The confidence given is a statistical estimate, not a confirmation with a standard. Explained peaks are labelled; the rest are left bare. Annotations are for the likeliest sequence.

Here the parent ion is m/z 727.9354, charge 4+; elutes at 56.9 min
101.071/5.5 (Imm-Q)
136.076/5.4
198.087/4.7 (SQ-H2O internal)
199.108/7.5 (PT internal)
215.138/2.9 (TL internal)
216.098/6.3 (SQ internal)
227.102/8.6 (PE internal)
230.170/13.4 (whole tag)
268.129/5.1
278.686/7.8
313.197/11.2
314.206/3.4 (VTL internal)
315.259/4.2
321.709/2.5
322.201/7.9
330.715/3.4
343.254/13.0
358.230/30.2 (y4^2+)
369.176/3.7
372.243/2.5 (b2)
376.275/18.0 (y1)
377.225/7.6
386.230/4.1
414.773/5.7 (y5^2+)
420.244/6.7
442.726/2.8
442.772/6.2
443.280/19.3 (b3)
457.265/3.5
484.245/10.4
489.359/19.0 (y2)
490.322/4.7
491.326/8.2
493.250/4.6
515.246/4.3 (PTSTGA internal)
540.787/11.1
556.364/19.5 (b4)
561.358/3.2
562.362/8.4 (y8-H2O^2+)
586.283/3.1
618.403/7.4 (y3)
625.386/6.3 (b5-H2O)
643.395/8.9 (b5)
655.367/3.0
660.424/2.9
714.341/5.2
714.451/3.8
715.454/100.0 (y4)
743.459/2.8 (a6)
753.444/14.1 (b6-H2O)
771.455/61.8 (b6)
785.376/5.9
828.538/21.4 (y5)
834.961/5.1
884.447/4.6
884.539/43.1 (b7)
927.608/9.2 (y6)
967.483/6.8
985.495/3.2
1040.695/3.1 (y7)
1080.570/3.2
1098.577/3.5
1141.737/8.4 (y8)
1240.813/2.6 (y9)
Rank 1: [TMT6plex]-AAALSQIPTSTGAAQAVTLVLPELK[TMT6plex]
Probability: 0.99
Could also be: none in contention
Formula: C125[13C]8H228N30[15N]2O39; Monoisotopic mass: 2907.7051 Da; Error: +2.6 ppm; Explained intensity: 71%; Backbone bonds with an ion: 15 of 24; Protein: Glyceraldehyde-3-phosphate dehydrogenase (gap, A0A6P1ZG86); Residues: 201-225; Protein's organism: Oceanidesulfovibrio marinus; Precursor neutral mass: 2907.712 Da; Residues whose order the peaks leave open: A1-A2, P8-A16

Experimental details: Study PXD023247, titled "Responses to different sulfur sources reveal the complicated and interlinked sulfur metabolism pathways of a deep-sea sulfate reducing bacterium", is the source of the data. Origin (species): Oceanidesulfovibrio marinus. Experimental condition: run type: fraction series; strain: CS1; material: cells. Protein cleavage by trypsin. Instrument = Q Exactive Plus; fragmentation = HCD.